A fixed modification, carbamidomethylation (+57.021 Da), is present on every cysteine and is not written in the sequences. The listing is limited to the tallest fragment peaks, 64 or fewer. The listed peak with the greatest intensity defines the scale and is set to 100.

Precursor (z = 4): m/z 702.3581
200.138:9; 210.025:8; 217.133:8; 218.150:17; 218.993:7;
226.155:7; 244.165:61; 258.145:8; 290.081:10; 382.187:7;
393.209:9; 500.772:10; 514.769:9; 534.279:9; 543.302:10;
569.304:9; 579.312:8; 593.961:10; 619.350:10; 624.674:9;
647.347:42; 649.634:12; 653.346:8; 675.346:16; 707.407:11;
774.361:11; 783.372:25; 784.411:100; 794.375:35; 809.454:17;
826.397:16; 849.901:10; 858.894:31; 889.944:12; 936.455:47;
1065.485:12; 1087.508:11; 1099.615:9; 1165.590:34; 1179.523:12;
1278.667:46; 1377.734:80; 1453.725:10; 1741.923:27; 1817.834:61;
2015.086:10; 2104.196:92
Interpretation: DRVYIHPFHLVIHNESTCEQLAK 0.99
Molecular formula: C125H192N36O36S | Calculated mass: 2805.4021 Da | Explained intensity: 50% | Cleavages seen: 12 of 22 | From protein: Angiotensinogen (AGT, P01019) | Location: 25-47 | Neutral mass: 2805.403 Da | Specificity: one end was not made by the enzyme | Stretches of unproven order: D1-I5, P7-F8, I12-H13, T17-E19, Q20-L21, A22-K23
Fragment assignments: y2 = 218.150, y8 = 936.455, y9 = 1065.485, y10 = 1179.523, y15(2+) = 889.944, b5 = 647.347, b6 = 784.411, b8(2+) = 514.769, b9 = 1165.590, b10 = 1278.667, b11 = 1377.734, b13(3+) = 543.302, b14 = 1741.923, b16(3+) = 653.346, b19(3+) = 783.372, y2-18 = 200.138, a5 = 619.350, internal CE = 290.081, internal HPF = 382.187

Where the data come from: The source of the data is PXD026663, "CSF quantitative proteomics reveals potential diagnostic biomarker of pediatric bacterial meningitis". The sample analysed here came from Homo sapiens. Digestion was done with trypsin. Spectra were acquired on Q Exactive. The software merged each recognised isotope cluster into one peak at charge 1.